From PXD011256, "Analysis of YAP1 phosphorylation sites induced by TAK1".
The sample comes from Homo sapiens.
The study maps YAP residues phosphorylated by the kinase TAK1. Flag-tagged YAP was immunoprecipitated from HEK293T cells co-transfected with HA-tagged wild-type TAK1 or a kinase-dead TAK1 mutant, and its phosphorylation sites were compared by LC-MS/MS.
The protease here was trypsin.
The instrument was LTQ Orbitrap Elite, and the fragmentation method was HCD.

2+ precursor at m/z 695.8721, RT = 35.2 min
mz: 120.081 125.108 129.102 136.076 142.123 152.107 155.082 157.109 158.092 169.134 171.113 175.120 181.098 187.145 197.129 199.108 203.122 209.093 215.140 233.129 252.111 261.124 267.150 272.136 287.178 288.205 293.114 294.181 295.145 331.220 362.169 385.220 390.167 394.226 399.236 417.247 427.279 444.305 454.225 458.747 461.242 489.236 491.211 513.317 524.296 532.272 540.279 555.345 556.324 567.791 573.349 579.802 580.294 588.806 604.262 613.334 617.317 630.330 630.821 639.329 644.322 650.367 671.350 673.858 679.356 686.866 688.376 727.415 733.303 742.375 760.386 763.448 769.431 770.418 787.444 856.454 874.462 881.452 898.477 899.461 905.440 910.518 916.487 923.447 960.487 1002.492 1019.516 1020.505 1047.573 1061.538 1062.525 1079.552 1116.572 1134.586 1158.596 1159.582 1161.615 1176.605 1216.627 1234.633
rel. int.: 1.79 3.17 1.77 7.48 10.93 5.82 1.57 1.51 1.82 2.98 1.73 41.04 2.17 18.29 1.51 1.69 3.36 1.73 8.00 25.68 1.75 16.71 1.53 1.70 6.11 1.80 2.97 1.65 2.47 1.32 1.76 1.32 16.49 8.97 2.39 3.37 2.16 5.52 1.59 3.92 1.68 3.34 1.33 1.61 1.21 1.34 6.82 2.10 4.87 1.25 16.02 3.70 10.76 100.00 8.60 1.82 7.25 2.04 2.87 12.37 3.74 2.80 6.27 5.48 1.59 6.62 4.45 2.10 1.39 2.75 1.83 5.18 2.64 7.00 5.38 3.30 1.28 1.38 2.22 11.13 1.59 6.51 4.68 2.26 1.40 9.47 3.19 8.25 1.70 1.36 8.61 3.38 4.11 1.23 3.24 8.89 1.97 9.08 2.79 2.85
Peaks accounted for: no assignments
ID: no peptide assigned
Precursor neutral mass: 1389.730 Da